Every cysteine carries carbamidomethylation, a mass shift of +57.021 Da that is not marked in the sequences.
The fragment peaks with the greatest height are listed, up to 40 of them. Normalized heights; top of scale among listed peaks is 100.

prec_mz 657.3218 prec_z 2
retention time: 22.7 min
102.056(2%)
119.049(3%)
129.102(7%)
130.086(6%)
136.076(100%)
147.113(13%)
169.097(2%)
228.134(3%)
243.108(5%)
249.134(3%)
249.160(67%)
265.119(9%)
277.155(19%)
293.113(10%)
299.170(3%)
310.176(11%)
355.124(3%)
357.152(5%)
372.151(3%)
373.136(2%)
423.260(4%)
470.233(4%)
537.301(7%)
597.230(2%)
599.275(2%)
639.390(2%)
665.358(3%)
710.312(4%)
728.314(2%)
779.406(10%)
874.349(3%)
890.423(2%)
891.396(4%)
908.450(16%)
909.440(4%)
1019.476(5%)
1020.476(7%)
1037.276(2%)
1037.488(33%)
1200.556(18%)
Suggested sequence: IYEENQNLYK
Confidence: near certain
PTMs: none; Precursor error: -0.7 ppm; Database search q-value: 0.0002; Measured neutral mass: 1312.629 Da; Residues whose order the peaks leave open: none
Interpreted peaks:
147.113	y1
310.176	y2
423.260	y3
537.301	y4
665.358	y5
779.406	y6
908.450	y7
1037.488	y8
1200.556	y9
277.155	b2
891.396	b7
129.102	y1-H2O
130.086	y1-NH3
1019.476	y8-H2O
1020.476	y8-NH3
874.349	b7-NH3
249.160	a2
228.134	int. NL
243.108	int. NQ
265.119	int. YE-CO
293.113	int. YE
355.124	int. EEN-H2O
357.152	int. NQN
372.151	int. ENQ
373.136	int. EEN
470.233	int. NQNL
102.056	Imm-E
136.076	Imm-Y

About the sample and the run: The proteins underwent trypsin digestion. Acquisition details: instrument Q Exactive HF, fragmentation HCD.